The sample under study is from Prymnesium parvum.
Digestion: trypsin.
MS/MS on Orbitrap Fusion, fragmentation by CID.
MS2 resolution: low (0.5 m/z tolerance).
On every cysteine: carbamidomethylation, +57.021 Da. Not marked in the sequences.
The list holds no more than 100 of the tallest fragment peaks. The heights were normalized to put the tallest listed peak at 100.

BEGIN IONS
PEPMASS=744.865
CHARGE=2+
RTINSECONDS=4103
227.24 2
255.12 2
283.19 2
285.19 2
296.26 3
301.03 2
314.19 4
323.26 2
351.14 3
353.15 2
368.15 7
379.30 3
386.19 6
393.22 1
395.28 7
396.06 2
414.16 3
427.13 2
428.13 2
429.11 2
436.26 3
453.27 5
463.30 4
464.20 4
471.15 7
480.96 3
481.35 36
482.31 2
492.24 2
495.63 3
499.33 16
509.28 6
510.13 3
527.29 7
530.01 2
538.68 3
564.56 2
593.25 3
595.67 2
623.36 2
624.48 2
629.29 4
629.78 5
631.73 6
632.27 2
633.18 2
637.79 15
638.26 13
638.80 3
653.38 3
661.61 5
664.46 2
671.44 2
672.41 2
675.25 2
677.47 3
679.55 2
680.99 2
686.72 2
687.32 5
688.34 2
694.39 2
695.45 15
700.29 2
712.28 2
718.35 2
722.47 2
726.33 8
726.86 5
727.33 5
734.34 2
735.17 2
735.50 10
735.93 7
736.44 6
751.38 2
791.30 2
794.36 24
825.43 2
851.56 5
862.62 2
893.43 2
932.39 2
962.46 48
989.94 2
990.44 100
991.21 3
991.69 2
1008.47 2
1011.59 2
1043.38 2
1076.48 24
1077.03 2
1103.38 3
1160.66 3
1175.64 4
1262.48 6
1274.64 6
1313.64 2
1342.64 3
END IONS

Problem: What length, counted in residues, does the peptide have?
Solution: The peptide is 15 residues long.

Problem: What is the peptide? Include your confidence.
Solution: TLGGGLPVGVCCGNK [confident]

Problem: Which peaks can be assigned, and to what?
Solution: y9 at 990.44, b6-H2O at 481.35, y7 at 794.36, b6 at 499.33, b8 at 695.45, y13 2+ at 637.79, y5 at 638.26, b5-H2O at 368.15, prec-H2O 2+ at 735.93, y13 at 1274.64, b5 at 386.19, b10 at 851.56, b8-H2O at 677.47, b14 at 1342.64, y11 at 1160.66, b11 at 1011.59, b6-H2O iso1 at 482.31